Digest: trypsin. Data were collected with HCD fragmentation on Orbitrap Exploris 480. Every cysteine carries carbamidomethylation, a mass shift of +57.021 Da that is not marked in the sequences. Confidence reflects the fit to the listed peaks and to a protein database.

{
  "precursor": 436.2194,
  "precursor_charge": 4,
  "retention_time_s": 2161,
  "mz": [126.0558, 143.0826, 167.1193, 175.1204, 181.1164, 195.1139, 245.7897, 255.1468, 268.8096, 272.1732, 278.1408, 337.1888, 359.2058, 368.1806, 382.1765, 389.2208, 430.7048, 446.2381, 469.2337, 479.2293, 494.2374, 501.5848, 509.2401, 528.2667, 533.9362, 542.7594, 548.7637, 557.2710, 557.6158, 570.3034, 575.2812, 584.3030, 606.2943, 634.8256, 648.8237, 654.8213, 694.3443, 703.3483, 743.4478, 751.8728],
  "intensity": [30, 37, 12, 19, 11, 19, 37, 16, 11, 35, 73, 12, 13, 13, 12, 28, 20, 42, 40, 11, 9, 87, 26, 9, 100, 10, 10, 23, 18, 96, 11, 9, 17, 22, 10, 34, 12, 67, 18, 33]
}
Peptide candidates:
1) AAPPPPPPPPPLESSPR with a calcium ion in place of two protons (+37.947 Da) (unlocalised), probability 90%
Neutral mass: 1740.848 Da
Fragment assignments:
175.1204  y1
272.1732  y2
359.2058  y3
446.2381  y4
509.2401  y9^2
606.2943  y11^2
654.8213  y12^2
703.3483  y13^2
751.8728  y14^2
143.0826  b2
337.1888  b4
255.1468  y2-17
548.7637  y10-18^2
694.3443  y13-18^2
389.2208  int. PPPP